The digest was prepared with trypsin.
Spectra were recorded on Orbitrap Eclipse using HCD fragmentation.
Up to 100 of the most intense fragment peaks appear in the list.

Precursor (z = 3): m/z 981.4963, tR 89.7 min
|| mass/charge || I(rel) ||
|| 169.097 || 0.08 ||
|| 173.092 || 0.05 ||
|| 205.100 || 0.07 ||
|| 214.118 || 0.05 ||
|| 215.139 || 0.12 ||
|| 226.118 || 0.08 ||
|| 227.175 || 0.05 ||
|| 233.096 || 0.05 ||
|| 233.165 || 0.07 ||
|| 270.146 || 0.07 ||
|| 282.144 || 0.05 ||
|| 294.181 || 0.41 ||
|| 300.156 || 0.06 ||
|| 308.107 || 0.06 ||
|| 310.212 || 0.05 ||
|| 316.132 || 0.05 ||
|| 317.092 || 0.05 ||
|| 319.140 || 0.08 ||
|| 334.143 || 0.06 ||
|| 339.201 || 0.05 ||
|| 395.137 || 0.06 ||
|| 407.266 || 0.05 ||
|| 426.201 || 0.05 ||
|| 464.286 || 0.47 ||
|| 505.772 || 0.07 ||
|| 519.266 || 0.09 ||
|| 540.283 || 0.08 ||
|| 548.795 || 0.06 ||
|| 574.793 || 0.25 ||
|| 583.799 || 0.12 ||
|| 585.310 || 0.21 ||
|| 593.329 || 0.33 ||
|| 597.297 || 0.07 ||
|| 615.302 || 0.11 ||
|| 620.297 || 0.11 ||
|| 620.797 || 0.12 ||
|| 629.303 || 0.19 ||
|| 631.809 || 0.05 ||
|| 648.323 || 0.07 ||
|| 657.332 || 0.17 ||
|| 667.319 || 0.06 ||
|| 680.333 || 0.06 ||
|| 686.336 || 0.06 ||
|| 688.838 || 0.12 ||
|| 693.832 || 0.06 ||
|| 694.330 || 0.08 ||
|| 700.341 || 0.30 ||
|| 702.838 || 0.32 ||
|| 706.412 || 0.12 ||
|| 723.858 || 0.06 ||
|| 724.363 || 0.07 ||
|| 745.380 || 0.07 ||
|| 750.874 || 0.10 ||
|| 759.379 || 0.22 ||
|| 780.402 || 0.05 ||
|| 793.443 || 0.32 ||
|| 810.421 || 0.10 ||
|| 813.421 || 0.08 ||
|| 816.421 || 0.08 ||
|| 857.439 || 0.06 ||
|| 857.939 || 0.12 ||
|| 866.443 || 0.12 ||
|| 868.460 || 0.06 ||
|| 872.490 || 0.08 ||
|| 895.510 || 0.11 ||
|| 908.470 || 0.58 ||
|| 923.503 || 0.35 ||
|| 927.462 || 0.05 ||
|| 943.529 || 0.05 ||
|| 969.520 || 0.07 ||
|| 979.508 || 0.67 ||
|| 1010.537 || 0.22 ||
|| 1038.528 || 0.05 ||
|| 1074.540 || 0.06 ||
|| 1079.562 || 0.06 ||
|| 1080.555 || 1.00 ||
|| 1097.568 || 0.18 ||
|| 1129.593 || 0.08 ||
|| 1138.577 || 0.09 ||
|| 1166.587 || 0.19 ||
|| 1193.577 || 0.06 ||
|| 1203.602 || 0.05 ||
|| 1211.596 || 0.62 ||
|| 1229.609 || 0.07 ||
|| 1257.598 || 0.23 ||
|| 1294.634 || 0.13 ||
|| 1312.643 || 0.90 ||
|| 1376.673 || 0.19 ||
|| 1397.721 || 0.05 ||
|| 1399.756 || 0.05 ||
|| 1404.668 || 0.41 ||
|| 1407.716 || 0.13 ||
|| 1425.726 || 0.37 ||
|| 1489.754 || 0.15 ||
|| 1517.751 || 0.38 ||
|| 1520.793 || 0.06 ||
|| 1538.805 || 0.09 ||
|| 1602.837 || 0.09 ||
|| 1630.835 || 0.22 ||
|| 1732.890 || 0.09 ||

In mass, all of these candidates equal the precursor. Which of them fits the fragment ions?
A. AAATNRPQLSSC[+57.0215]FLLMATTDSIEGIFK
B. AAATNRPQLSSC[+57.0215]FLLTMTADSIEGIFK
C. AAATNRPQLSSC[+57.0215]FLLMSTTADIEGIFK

Result: B, AAATNRPQLSSC[+57.0215]FLLTMTADSIEGIFK. The number of matched b and y ions is 24 for A, 28 for B and 22 for C.

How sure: 99%
Peak assignments: 173.092 (internal-AT); 205.100 (internal-TM-CO); 214.118 (b3); 215.139 (internal-LT); 226.118 (internal-PQ); 227.175 (internal-LL); 233.096 (internal-TM); 282.144 (internal-IEG-H2O); 294.181 (y2); 300.156 (internal-IEG); 308.107 (internal-C[+57.0215]F); 316.132 (internal-TMT-H2O); 334.143 (internal-TMT); 339.201 (internal-PQL); 395.137 (internal-SC[+57.0215]F); 407.266 (y3); 464.286 (y4); 505.772 (b10++); 540.283 (b11-H2O++); 585.310 (b6); 593.329 (y5); 597.297 (y11-H2O++); 620.297 (b12-H2O++); 620.797 (b12-H2O++ M+1); 629.303 (b12++); 693.832 (b13-H2O++); 694.330 (b13-NH3++); 702.838 (b13++); 706.412 (y6); 759.379 (b14++); 793.443 (y7); 810.421 (b8); 857.439 (b16-H2O++); 857.939 (b16-NH3++); 866.443 (b16++); 895.510 (a9); 908.470 (y8); 923.503 (b9); 979.508 (y9); 1010.537 (b10); 1079.562 (b11-H2O); 1080.555 (y10); 1097.568 (b11); 1193.577 (y11-H2O); 1211.596 (y11); 1229.609 (a12); 1257.598 (b12); 1294.634 (y12-H2O); 1312.643 (y12); 1376.673 (a13); 1404.668 (b13); 1407.716 (y13-H2O); 1425.726 (y13); 1489.754 (a14); 1517.751 (b14); 1520.793 (y14-H2O); 1538.805 (y14); 1602.837 (a15); 1630.835 (b15)